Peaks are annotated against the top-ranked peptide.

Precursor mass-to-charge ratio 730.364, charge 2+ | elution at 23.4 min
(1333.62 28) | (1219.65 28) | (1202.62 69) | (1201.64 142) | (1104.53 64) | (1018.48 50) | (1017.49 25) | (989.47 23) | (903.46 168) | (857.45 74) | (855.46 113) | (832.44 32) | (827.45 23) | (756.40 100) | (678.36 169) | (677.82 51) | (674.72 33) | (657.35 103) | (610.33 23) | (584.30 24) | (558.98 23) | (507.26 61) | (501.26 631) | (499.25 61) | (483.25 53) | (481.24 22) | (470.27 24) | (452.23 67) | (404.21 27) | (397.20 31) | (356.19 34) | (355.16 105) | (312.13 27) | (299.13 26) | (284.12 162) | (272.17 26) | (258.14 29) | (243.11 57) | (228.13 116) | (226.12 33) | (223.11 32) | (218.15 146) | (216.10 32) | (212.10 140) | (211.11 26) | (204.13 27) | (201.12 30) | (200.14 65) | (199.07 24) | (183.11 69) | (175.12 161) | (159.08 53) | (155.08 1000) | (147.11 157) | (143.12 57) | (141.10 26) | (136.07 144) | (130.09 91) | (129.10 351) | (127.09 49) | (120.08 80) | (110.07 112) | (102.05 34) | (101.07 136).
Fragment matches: 147.11 -> y1 +K | 507.26 -> y4 +C(+57.02)TV | 903.46 -> y7 +PE(+57.02)I | 452.23 -> y7²⁺ | 1017.49 -> y8 +N | 1104.53 -> y9 +S | 228.13 -> b2 +IN | 356.19 -> b3 +Q | 129.10 -> y1-H2O | 130.09 -> y1-NH3 | 211.11 -> b2-NH3 | 200.14 -> a2 | 101.07 -> Q immonium
Putative peptide: INQSNPE(+57.02)IC(+57.02)TVK
Est. probability: 40%
Observed mass: 1458.713 Da

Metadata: Organism: Phaeodactylum tricornutum. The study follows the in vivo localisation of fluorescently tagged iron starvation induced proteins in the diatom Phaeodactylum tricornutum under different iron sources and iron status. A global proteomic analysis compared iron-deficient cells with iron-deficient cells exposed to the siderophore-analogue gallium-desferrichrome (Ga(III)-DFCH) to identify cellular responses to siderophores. Experimental condition: material: cells. The protein sample was treated with trypsin for digestion. Acquisition instrument: Q Exactive Plus.